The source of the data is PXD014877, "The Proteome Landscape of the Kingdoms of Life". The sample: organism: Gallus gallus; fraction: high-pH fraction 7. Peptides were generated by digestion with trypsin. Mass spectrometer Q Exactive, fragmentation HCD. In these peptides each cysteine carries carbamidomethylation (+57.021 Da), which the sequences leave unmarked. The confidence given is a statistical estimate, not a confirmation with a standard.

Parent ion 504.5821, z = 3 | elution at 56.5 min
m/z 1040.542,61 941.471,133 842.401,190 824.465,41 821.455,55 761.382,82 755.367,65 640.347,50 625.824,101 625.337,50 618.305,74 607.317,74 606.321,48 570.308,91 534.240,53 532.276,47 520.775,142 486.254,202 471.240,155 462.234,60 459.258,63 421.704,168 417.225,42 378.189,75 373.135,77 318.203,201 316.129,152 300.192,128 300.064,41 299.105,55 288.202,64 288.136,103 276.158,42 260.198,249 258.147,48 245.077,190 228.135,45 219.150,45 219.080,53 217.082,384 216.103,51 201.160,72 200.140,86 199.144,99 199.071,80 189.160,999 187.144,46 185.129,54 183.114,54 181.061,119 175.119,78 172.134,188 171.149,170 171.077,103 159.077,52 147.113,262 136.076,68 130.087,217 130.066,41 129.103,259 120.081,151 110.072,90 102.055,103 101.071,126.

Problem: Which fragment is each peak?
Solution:
147.113 → y1 +K
260.198 → y2 +L
618.305 → y5 +DEN
755.367 → y6 +H
378.189 → y6(2+)
842.401 → y7 +S
421.704 → y7(2+)
941.471 → y8 +V
471.240 → y8(2+)
1040.542 → y9 +V
520.775 → y9(2+)
570.308 → y10(2+) +V
245.077 → b2 +DE
373.135 → b3 +Q
129.103 → y1-H2O
130.087 → y1-NH3
486.254 → y4-NH3
462.234 → y8-H2O(2+)
625.337 → y11-H2O(2+)
625.824 → y11-NH3(2+)
217.082 → a2
171.149 → int. VV-CO
199.144 → int. VV
200.140 → int. QV-CO
228.135 → int. QV
101.071 → imm. Q
102.055 → imm. E
110.072 → imm. H

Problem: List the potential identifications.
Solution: DEQVVVSHDENLK
Posterior probability: 0.99

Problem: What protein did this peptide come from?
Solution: Lysophospholipase D GDPD1 (GDPD1, Q8N9F7, Homo sapiens), residues 80 to 92; the same sequence is also encoded elsewhere (other genes: 7).

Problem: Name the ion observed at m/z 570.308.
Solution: The annotation at m/z 570.308 is y10(2+), which stands for the last 10 residues (VVVSHDENLK), charge 2+.